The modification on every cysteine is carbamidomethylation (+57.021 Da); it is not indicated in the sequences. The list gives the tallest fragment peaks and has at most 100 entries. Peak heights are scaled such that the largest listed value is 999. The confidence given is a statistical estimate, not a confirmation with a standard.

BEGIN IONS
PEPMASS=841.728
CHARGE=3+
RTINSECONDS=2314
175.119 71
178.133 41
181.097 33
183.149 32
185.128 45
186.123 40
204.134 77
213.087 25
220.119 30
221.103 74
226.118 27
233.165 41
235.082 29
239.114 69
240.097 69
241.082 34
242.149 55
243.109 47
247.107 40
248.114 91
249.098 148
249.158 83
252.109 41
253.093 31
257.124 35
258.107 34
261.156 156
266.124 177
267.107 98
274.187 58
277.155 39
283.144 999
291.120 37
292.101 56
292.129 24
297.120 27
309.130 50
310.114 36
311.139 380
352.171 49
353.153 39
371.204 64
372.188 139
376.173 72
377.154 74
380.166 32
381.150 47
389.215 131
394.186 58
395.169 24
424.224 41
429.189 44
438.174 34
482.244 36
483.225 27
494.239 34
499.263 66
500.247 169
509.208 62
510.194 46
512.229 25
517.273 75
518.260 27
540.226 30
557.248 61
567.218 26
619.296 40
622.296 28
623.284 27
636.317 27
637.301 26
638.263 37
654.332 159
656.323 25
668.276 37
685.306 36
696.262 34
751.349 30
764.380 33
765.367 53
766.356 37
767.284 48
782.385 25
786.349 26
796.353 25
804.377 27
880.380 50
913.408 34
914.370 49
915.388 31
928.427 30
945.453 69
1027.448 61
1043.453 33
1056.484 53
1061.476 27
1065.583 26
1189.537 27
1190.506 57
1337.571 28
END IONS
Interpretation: FYLAGN[+0.9840]HEQEFLQYQHQQGGK, probability 0.65; alternatively FYLAGNHEQ[+0.9840]EFLQYQHQQGGK, probability 0.25
Neutral mass: 2522.162 Da
Explained peaks (top candidate): 185.128 int. LA; 186.123 y2-H2O; 204.134 y2; 239.114 int. HE-CO; 240.097 int. EQ-H2O; 242.149 int. LQ; 243.109 int. QGG; 249.098 int. HE-H2O; 249.158 int. YL-CO; 253.093 int. N[+0.9840]H; 257.124 int. QQ; 258.107 int. EQ; 261.156 y3; 266.124 int. QH; 267.107 int. HE; 277.155 int. YL; 283.144 a2; 292.129 int. QY; 310.114 int. GN[+0.9840]H; 311.139 b2; 371.204 y4-H2O; 372.188 y4-NH3; 377.154 int. HEQ-H2O; 381.150 int. AGN[+0.9840]H; 389.215 y4; 394.186 int. QHQ; 395.169 int. HEQ; 424.224 b3; 429.189 int. YQH; 500.247 y5-NH3; 510.194 int. N[+0.9840]HEQ; 517.273 y5; 518.260 int. QEFL; 557.248 int. QYQH; 637.301 y6-NH3; 654.332 y6; 765.367 y7-NH3; 782.385 y7; 786.349 b7-H2O; 804.377 b7; 915.388 b8-H2O; 928.427 y8-NH3; 945.453 y8; 1043.453 b9-H2O; 1056.484 y9-NH3; 1061.476 b9; 1190.506 b10; 1337.571 b11

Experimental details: Proteolytic enzyme: trypsin. Method used for fragmentation: HCD.